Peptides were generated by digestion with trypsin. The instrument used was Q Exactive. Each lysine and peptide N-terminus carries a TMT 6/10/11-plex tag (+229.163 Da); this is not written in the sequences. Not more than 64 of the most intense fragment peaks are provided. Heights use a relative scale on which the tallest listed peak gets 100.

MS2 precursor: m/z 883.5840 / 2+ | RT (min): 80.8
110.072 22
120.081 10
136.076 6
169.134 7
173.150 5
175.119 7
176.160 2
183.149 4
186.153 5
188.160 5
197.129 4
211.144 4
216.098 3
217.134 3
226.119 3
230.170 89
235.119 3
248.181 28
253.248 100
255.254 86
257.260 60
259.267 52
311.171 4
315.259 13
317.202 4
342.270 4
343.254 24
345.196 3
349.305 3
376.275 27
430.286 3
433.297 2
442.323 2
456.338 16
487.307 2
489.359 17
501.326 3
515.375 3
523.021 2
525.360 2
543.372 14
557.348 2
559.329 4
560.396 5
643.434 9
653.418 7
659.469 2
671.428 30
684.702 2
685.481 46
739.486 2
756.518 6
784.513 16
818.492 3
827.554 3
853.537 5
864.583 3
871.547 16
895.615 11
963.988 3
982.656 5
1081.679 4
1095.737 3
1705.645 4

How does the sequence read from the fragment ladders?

Precursor: m/z 883.5840; charge: 2+; neutral mass: 1765.153 Da.

y fragments, read from the C-terminus, starting with one water and one proton (19.018):
y1 376.275: +357.257 = K(+229.16)
y2 489.359: +113.084 = L/I
y4 685.481: +196.122 = possibly P + V (order not shown)
y6 895.615: +210.134 = possibly L/I + P (order not shown)
y7 982.656: +87.041 = S
y8 1095.737: +113.081 = L/I
Subtract the last y ion from the whole peptide (MH+): 670.42 = a stretch of undetermined residues

Reading from the N-terminal end, the b series starts at a proton (1.007):
b1 343.254: +342.247 = L/I with the terminal +229.16
b2 456.338: +113.084 = L/I
b3 543.372: +87.034 = S
b4 671.428: +128.056 = Q
b5 784.513: +113.085 = L/I
b6 871.547: +87.034 = S
b8 1081.679: +210.132 = possibly L/I + P (order not shown)

Reading, N- to C-terminus: LLSQLS[210.132 Da][196.122 Da]LK (unresolved stretches are given as masses). Mass does not tell L from I, so L stands for either.

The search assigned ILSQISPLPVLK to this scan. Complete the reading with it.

PL weighs 210.137, for the gap of 210.132.
PV weighs 196.121, for the gap of 196.122.
Peptide mass: 1765.148 Da (calculated).

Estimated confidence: 99%
Peaks accounted for: 230.170 is tag ion, 315.259 is a1, 343.254 is b1, 376.275 is y1, 456.338 is b2, 489.359 is y2, 515.375 is a3, 525.360 is b3-H2O, 543.372 is b3, 643.434 is a4, 653.418 is b4-H2O, 671.428 is b4, 685.481 is y4, 756.518 is a5, 784.513 is b5, 853.537 is b6-H2O, 871.547 is b6, 895.615 is y6, 982.656 is y7, 1081.679 is b8, 1095.737 is y8